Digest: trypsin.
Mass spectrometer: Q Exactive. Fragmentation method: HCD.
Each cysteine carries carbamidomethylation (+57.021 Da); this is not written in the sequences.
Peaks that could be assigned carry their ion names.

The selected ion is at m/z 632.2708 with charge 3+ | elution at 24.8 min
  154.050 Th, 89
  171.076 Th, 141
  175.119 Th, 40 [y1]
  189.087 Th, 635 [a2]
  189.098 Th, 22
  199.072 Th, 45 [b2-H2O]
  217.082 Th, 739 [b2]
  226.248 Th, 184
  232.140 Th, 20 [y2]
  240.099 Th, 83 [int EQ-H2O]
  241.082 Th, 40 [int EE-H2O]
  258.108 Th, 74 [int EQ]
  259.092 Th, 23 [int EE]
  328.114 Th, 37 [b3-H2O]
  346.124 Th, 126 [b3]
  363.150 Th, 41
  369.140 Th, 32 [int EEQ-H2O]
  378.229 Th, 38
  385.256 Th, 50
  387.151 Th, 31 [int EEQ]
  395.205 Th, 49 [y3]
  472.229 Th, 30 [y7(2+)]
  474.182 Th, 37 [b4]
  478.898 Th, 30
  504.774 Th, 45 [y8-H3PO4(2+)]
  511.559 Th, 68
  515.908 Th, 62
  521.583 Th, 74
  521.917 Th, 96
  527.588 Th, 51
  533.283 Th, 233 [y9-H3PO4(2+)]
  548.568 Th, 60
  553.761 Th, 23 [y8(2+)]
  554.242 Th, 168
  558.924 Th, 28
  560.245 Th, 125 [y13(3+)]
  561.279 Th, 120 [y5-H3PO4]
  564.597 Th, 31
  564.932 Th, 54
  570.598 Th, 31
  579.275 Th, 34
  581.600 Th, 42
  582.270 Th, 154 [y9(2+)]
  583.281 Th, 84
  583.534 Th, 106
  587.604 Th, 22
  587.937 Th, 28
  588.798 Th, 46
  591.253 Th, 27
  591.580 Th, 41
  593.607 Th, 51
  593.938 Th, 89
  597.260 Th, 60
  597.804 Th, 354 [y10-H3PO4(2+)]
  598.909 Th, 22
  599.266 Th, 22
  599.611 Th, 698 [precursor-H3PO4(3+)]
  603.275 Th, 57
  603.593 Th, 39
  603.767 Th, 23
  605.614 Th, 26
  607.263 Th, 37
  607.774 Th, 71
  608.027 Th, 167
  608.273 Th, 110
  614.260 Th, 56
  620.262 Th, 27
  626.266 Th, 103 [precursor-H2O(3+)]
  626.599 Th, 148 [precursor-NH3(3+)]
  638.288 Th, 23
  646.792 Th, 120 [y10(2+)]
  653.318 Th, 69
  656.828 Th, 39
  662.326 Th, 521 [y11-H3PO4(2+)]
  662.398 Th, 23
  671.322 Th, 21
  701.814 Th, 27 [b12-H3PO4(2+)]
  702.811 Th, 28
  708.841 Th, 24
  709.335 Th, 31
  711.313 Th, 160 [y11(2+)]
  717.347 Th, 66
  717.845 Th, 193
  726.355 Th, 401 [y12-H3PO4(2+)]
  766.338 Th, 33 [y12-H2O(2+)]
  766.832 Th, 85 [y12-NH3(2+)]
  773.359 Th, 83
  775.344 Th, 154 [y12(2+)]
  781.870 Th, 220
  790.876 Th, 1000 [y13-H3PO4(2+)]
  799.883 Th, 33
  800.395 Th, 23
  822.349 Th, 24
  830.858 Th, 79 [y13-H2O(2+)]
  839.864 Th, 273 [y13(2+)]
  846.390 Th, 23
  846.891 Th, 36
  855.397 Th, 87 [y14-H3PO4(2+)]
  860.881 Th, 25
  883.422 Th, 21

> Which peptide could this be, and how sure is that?
SEEQEEGYRKPS(+79.97)YGR
Estimated confidence: very high, 99%